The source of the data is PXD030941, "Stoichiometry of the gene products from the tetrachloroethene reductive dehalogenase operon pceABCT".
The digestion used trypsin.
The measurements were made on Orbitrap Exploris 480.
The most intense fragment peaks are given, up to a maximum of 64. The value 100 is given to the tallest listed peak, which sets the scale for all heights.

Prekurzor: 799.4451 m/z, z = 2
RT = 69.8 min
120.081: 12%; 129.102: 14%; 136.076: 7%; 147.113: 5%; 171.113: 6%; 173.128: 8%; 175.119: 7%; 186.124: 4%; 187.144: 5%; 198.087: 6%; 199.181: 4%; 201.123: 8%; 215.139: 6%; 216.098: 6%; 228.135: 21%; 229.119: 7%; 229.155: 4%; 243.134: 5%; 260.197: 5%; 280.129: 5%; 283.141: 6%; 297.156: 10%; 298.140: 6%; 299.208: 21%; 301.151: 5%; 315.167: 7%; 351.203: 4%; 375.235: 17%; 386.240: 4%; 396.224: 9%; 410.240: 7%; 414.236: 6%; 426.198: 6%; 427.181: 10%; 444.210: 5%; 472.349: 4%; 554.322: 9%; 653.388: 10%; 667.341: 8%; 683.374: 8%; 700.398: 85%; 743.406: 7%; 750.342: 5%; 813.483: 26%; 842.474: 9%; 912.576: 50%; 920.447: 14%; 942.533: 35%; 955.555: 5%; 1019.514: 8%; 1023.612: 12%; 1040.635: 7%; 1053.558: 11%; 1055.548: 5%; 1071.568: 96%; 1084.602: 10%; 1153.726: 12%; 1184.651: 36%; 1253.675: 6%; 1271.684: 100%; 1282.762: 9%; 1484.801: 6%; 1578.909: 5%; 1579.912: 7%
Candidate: IGGVSIEEIPLDSLR
Conf.: 99%
Other possibilities: none
Modified residues: none | Molecular formula: C70H120N18O24 | Monoisotopic mass: 1596.8723 Da | Precursor mass error: +2.1 ppm | Explained intensity: 59% | Bonds covered: 11 of 14 | Measured neutral mass: 1596.876 Da
Ion assignments: 175.119 y1, 375.235 y3, 700.398 y6, 813.483 y7, 942.533 y8, 1071.568 y9, 1184.651 y10, 1271.684 y11, 1484.801 y14, 171.113 b2, 228.135 b3, 414.236 b5, 683.374 y6-NH3, 1053.558 y9-H2O, 1253.675 y11-H2O, 396.224 b5-H2O, 386.240 a5, 173.128 internal SI-CO, 201.123 internal SI, 215.139 internal IE-CO, 229.119 internal LD, 243.134 internal IE, 301.151 internal GGVS
Apparently also in the isolation window: QSVELQPETLLVLK, 2+, precursor 798.97. Ions: 147.113 y1, 216.098 b2, 260.197 y2, 315.167 b3, 444.210 b4, 472.349 y4, 912.576 y8, 1040.635 y9, 1153.726 y10, 1282.762 y11